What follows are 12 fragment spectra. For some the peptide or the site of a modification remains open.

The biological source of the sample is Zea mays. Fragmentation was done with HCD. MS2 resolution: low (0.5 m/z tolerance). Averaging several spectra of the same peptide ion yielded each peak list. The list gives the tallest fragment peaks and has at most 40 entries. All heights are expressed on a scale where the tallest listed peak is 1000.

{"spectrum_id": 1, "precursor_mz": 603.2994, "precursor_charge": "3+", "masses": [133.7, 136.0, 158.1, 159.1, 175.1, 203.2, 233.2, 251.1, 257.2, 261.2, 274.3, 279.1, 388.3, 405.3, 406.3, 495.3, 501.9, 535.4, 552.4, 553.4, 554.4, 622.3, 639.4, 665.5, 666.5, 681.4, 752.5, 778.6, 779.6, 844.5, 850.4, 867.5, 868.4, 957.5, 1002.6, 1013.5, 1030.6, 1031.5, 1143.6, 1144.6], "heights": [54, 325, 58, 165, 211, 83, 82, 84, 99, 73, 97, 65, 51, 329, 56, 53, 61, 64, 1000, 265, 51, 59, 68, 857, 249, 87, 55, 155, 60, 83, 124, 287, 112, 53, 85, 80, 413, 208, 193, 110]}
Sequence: WGEHELDYLLFMVR
Estimated probability: 0.99
Competing matches: none close
Peak identities: 136.0 (Y immonium); 158.1 (y1-NH3); 159.1 (W immonium); 175.1 (y1); 203.2 (y3++); 257.2 (y2-NH3); 274.3 (y2); 388.3 (y3-NH3); 405.3 (y3); 406.3 (y3 iso1); 552.4 (y4); 553.4 (y4 iso1); 622.3 (b5-NH3); 639.4 (b5); 665.5 (y5); 666.5 (y5 iso1); 752.5 (b6); 778.6 (y6); 779.6 (y6 iso1); 867.5 (b7); 868.4 (b7 iso1); 1030.6 (b8); 1031.5 (b8 iso1); 1143.6 (b9); 1144.6 (b9 iso1)

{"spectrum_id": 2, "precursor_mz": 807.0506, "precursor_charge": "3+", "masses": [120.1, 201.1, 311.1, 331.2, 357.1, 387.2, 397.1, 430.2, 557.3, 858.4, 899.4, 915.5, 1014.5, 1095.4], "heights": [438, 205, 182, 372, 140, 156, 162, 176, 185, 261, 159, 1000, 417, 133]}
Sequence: YDDLPEQSFYM[Oxidation]VGGIEEVIAK
Estimated probability: 0.90
Competing matches: none close
From protein: ATP synthase subunit beta, mitochondrial (ATPB, P19023) | Position in protein: 523-543
Peak identities: 120.1 (F immonium); 201.1 (y2-NH3); 331.2 (y3); 430.2 (y4); 858.4 (y8); 899.4 (y16-H2O++); 915.5 (y9); 1014.5 (y10); 1095.4 (b9)

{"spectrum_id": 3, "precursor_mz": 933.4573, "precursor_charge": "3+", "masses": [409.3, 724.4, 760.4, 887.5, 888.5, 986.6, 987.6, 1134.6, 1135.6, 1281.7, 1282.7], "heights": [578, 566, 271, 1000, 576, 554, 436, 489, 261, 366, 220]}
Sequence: WFAGNLASGGAAGASSLFFVYSLDYAR
Estimated probability: 0.60
Competing matches: none of these - 0.40
Peak identities: 409.3 (y3); 724.4 (y6); 760.4 (b7); 887.5 (y7); 888.5 (y7 iso1); 986.6 (y8); 987.6 (y8 iso1)

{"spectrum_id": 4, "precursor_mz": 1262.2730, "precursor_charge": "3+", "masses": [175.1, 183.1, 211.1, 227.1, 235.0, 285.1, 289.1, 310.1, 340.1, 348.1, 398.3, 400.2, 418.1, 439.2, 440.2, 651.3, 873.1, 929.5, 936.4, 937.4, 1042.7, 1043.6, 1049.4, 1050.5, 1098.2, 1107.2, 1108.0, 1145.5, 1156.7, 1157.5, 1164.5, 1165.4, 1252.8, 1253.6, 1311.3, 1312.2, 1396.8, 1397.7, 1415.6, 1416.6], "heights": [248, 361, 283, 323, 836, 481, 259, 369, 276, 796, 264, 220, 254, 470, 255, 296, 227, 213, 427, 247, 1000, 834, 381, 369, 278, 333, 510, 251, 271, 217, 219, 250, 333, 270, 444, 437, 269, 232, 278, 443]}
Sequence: YALIC[Carbamidomethyl]Q[Deamidated]EN[Deamidated]GLVPIVEPEILTDGGHDIGTC[Carbamidomethyl]AAATER
Estimated probability: 0.90
Competing matches: none close
Peak identities: 175.1 (y1); 235.0 (b2); 310.1 (y6++); 348.1 (b3); 651.3 (y12++); 873.1 (y17++); 929.5 (y18++); 936.4 (y9); 937.4 (y9 iso1); 1042.7 (y20++); 1049.4 (y10); 1107.2 (y21++); 1156.7 (y22++); 1164.5 (y11 or b10); 1311.3 (y25++ or b24++); 1415.6 (y14)

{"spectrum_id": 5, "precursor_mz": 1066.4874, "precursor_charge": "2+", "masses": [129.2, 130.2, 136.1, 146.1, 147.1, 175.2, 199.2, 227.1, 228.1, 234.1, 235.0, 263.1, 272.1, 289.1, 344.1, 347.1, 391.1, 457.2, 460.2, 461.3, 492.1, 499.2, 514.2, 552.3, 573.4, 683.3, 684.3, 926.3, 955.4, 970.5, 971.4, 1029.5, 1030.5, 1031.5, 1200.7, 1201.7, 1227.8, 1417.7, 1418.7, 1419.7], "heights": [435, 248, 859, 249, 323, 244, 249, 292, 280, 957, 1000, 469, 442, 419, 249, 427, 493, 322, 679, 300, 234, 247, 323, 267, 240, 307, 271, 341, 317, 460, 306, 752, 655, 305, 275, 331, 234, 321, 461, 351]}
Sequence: YVQC[Carbamidomethyl]YGC[Carbamidomethyl]GN[Deamidated]PETEILISK
Estimated probability: 0.90
Competing matches: YVQ[Deamidated]C[Carbamidomethyl]YGC[Carbamidomethyl]GNPETEILISK - 0.10
The fragments leave the site open.
From protein: Eukaryotic translation initiation factor 5 (EIF5, P55876) | Position in protein: 98-115
Peak identities for the leading candidate: 147.1 (y1); 234.1 (y2); 235.0 (a2); 263.1 (b2); 347.1 (y3); 391.1 (b3); 460.2 (y4); 573.4 (y5); 1029.5 (y9); 1201.7 (y11); 1418.7 (y13); 1419.7 (y13 iso1)

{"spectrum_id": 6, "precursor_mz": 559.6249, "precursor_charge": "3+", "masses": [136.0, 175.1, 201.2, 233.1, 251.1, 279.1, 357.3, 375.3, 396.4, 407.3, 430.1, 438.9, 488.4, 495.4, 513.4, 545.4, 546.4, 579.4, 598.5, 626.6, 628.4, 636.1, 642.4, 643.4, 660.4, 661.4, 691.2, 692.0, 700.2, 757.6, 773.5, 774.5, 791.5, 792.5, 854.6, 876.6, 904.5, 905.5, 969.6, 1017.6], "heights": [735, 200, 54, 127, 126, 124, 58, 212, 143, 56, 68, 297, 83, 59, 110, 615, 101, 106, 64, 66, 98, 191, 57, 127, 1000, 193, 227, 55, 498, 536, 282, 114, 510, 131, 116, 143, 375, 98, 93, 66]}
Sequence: YDQIRDILN[Deamidated]GLAER
Estimated probability: 0.99
Competing matches: none close
Peak identities: 136.0 (Y immonium); 175.1 (y1); 251.1 (a2); 279.1 (b2); 357.3 (y3-H2O); 375.3 (y3); 396.4 (b6++); 407.3 (b3); 488.4 (y4); 545.4 (y5); 546.4 (y5 iso1); 579.4 (y10++); 636.1 (y11++); 642.4 (y6-H2O); 660.4 (y6); 661.4 (y6 iso1); 700.2 (y12++); 757.6 (y13++); 773.5 (y7); 791.5 (b6); 792.5 (b6 iso1); 904.5 (b7); 905.5 (b7 iso1); 1017.6 (b8)

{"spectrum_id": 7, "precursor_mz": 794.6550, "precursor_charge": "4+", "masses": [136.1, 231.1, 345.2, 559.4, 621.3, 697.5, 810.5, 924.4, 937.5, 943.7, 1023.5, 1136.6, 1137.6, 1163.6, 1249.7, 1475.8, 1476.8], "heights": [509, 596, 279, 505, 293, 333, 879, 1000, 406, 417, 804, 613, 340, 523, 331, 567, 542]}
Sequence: YAIIC[Carbamidomethyl]QEN[Deamidated]GLVPIVEPEILVDGPHDIDR
Estimated probability: 0.80
Competing matches: YAIIC[Carbamidomethyl]Q[Deamidated]ENGLVPIVEPEILVDGPHDIDR - 0.10
The fragments leave the site open.
From protein: Fructose-bisphosphate aldolase, cytoplasmic isozyme (P08440) | Position in protein: 169-196
Peak identities for the leading candidate: 136.1 (Y immonium); 621.3 (b5); 924.4 (y8); 943.7 (y25+++); 1023.5 (y9); 1136.6 (y10); 1137.6 (y10 iso1); 1163.6 (b10); 1249.7 (y11); 1475.8 (y13); 1476.8 (y13 iso1)

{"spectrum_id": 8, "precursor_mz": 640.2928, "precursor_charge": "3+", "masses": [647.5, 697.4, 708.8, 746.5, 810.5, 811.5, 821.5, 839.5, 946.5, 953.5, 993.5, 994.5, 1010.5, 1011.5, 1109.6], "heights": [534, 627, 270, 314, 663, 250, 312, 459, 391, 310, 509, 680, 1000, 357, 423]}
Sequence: YPIEHGIVGNWDDM[Oxidation]EK
Estimated probability: 0.75
Competing matches: YPIEHGIVGNW[Oxidation]DDMEK - 0.10
The fragments leave the site open.
Peak identities for the leading candidate: 697.4 (b6); 708.8 (y12++); 810.5 (b7); 811.5 (b7 iso1); 839.5 (y6); 953.5 (y7); 1010.5 (y8); 1011.5 (y8 iso1); 1109.6 (y9)

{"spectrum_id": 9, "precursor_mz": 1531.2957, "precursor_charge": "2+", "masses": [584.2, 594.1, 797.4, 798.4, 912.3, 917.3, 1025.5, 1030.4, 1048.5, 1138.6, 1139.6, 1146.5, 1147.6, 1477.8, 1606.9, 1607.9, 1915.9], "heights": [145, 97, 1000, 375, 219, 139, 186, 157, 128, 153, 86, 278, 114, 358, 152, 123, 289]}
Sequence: YAAISQENGLVPIVEPEILLDGEHGIER
Estimated probability: 0.90
Competing matches: none close
Peak identities: 797.4 (y7); 798.4 (y7 iso1); 912.3 (y8); 917.3 (b9-NH3); 1025.5 (y9); 1030.4 (b10-NH3); 1138.6 (y10); 1139.6 (y10 iso1); 1146.5 (b11); 1147.6 (b11 iso1); 1477.8 (y13); 1606.9 (y14); 1607.9 (y14 iso1); 1915.9 (y17)

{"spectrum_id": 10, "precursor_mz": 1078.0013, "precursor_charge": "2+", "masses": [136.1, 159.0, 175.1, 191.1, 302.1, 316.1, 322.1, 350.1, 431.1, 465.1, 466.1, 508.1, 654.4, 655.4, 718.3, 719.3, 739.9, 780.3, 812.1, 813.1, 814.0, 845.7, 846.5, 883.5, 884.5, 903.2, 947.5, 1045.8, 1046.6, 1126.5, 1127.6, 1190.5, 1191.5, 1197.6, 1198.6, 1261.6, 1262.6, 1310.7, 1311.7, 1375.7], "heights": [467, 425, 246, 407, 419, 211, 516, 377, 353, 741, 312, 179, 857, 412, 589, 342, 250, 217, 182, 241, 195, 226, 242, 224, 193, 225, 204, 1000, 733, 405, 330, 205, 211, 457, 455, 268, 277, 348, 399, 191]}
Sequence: YWDWELAN[Deamidated]ETKPIWM[Oxidation]R
Estimated probability: 0.95
Competing matches: YWDWELAN[Deamidated]ETKPIW[Oxidation]MR - 0.05
The fragments leave the site open.
Peak identities for the leading candidate: 159.0 (W immonium); 175.1 (y1); 322.1 (y2 or a2); 350.1 (b2); 465.1 (b3); 466.1 (b3 iso1); 508.1 (y3); 718.3 (y5); 719.3 (y5 iso1); 780.3 (b5); 845.7 (y13++); 846.5 (y6); 903.2 (y14++); 947.5 (y7); 1190.5 (b9-H2O); 1191.5 (y9); 1262.6 (y10); 1375.7 (y11)

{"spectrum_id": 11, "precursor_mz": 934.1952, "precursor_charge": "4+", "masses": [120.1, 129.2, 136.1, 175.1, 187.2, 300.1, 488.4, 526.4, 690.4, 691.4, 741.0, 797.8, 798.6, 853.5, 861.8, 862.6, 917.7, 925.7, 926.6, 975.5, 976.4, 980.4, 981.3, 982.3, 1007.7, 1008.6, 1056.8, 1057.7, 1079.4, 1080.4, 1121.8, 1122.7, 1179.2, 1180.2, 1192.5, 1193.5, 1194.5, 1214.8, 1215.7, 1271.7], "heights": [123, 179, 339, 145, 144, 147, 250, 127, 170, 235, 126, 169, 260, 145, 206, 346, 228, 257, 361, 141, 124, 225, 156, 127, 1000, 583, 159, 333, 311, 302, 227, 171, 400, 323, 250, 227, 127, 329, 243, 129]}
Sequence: YC[Carbamidomethyl]YHENLVLLADEVYQQN[Deamidated]VYQDERPFISAR
Estimated probability: 0.30
Competing matches: YC[Carbamidomethyl]YHENLVLLADEVYQ[Deamidated]QNVYQDERPFISAR - 0.30; YC[Carbamidomethyl]YHENLVLLADEVYQQ[Deamidated]NVYQDERPFISAR - 0.20; YC[Carbamidomethyl]YHEN[Deamidated]LVLLADEVYQQNVYQDERPFISAR - 0.10
The fragments leave the site open.
Peak identities for the leading candidate: 120.1 (F immonium); 136.1 (Y immonium); 175.1 (y1); 488.4 (y8++); 690.4 (y6); 691.4 (y11++); 741.0 (y12++); 798.6 (y13++); 862.6 (y14++); 917.7 (y15-H2O++); 926.6 (y15++); 975.5 (y8); 980.4 (b7); 981.3 (b7 iso1); 1007.7 (y16++); 1057.7 (y17++); 1079.4 (b8); 1179.2 (y19++); 1192.5 (b9); 1193.5 (b9 iso1); 1214.8 (y20++); 1271.7 (y21++)

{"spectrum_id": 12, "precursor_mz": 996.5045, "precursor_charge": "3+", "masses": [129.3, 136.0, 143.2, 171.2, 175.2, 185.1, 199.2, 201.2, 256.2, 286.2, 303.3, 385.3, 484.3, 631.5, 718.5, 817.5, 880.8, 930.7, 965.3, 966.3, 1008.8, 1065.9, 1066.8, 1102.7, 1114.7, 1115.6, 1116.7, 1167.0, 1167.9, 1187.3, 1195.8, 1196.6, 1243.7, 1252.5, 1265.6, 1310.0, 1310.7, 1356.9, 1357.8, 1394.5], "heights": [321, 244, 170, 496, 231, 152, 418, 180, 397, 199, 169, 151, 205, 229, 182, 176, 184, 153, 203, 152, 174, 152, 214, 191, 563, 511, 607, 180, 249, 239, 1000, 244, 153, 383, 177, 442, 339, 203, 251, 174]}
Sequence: VVGIDLGTTN[Deamidated]SAVAAMEGGKPTVVTN[Deamidated]AEGAR
Estimated probability: 0.99
Competing matches: none close
Peak identities: 171.2 (a2); 175.2 (y1); 199.2 (b2); 256.2 (b3); 286.2 (y3-NH3); 303.3 (y3); 484.3 (b5); 880.8 (y18++); 965.3 (y20++); 1008.8 (y21++); 1066.8 (y22++); 1115.6 (y11); 1167.9 (y24++); 1187.3 (y25-H2O++); 1195.8 (y25++); 1243.7 (y12); 1252.5 (y26++); 1310.0 (y27++); 1357.8 (y14)